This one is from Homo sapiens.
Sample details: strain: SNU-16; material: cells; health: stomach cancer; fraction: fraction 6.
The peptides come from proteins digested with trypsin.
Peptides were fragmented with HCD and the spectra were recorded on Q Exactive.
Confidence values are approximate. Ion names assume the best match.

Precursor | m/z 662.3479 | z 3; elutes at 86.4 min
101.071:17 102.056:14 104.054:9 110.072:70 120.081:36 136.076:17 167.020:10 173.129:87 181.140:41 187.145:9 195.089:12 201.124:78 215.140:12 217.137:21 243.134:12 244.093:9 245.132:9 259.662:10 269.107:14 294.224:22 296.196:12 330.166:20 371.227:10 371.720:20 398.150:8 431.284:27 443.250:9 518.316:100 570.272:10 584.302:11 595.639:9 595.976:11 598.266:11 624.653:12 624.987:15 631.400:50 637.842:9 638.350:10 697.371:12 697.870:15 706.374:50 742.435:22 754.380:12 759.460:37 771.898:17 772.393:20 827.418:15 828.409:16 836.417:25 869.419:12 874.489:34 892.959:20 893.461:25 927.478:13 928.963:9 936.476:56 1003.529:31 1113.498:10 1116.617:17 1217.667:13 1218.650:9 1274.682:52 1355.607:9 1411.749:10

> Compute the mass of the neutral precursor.
1984.022 Da, which is the difference m/z − 1.00728 multiplied by 3.

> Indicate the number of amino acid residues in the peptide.
The peptide is 17 residues long.

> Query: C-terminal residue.
R, arginine.

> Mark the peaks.
101.07 → imm Q
102.06 → imm E
104.05 → imm M
110.07 → imm H
173.13 → a_2
181.14 → y_1
187.15 → internal-TL-CO
195.09 → internal-HG
201.12 → b_2
215.14 → internal-TL
243.13 → internal-IE
244.09 → internal-DQ
259.66 → y_4^2
269.11 → internal-MH
294.22 → y_2
296.20 → b_3-H2O
330.17 → internal-SIE
371.23 → y_6-H2O^2
371.72 → y_6-NH3^2
398.15 → internal-EMH
431.28 → y_3
443.25 → b_4
518.32 → y_4
595.64 → y_15^3
595.98 → y_15^3 13C
624.65 → y_16^3
624.99 → y_16^3 13C
631.40 → y_5
637.84 → y_11^2
697.37 → y_12-H2O^2
697.87 → y_12-H2O^2 13C
706.37 → y_12^2
742.44 → y_6-NH3
759.46 → y_6
771.90 → y_13^2
772.39 → y_13^2 13C
827.42 → y_14-H2O^2
836.42 → y_14^2
869.42 → b_8
874.49 → y_7
892.96 → y_15^2
893.46 → y_15^2 13C
927.48 → y_16-H2O^2
936.48 → y_16^2
1003.53 → y_8
1116.62 → y_9
1217.67 → y_10
1274.68 → y_11
1411.75 → y_12

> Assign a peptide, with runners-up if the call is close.
ISIEMHGTLEDQLSHLR[+6.0201]
Confidence in the match: near certain, 99%